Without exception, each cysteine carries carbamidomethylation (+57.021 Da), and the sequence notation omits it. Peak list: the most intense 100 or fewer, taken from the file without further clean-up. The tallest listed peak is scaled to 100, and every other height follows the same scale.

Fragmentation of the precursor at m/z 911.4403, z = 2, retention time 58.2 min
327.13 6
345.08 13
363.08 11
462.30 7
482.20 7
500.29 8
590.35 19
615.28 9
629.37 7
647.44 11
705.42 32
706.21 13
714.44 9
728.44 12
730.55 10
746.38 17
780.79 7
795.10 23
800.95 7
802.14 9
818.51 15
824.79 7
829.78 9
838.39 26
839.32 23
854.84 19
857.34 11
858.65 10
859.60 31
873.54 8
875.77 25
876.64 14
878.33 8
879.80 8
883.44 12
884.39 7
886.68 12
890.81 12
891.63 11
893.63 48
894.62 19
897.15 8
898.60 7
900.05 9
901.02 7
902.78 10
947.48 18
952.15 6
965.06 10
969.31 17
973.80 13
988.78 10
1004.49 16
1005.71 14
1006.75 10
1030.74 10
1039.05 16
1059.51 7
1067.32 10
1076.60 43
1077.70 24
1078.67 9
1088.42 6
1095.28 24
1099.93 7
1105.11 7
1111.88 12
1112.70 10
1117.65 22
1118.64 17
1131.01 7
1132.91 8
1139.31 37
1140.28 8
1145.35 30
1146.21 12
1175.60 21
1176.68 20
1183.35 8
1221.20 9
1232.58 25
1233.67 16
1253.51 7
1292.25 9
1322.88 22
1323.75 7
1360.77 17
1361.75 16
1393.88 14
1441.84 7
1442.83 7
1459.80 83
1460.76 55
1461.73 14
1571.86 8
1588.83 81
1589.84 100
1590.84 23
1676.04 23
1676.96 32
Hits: {"EDLAAFVEELDKVESQ": "very strong"}
PTMs: none | Elemental formula: C79H124N18O31 | Measured neutral mass: 1820.866 Da | Cleavage: one end was not made by the enzyme
Peak identities: 363.08: y3+, 462.30: y4+, 482.20: b5-H2O+, 500.29: b5+, 590.35: y5+, 629.37: b6-H2O+, 647.44: b6+, 705.42: y6+, 728.44: b7-H2O+, 730.55: b13++, 746.38: b7+, 795.10: b14++, 818.51: y7+, 902.78: precursor-H2O++, 947.48: y8+, 1004.49: b9+, 1059.51: y9-NH3+, 1076.60: y9+, 1077.70: y9+ isotope, 1117.65: b10+, 1118.64: b10+ isotope, 1175.60: y10+, 1176.68: y10+ isotope, 1232.58: b11+, 1233.67: b11+ isotope, 1322.88: y11+, 1323.75: y11+ isotope, 1360.77: b12+, 1361.75: b12+ isotope, 1393.88: y12+, 1441.84: b13-H2O+, 1459.80: b13+, 1460.76: b13+ isotope, 1571.86: b14-NH3+, 1588.83: b14+

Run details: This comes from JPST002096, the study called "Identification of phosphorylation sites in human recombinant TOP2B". Species of origin: Homo sapiens. In vitro kinase assay, SDS-PAGE, TOP2B band excised; in-gel reduction (TCEP), alkylation (iodoacetamide), trypsin digestion; nano C18 LC, 60 min gradient; LTQ-Orbitrap Velos Pro, positive mode, top-10 data-dependent CID; Mascot phosphosite search. Conditions of this sample: strain: HEK293 (protein source); material: recombinant deubiquitinated TOP2B protein, gel band; treatment: ERK2 kinase; method: nano C18 LC-MS/MS, LTQ-Orbitrap Velos Pro, CID top-10. Enzyme: trypsin. Fragmentation mode: CID. Fragment m/z values are accurate only to about 0.5.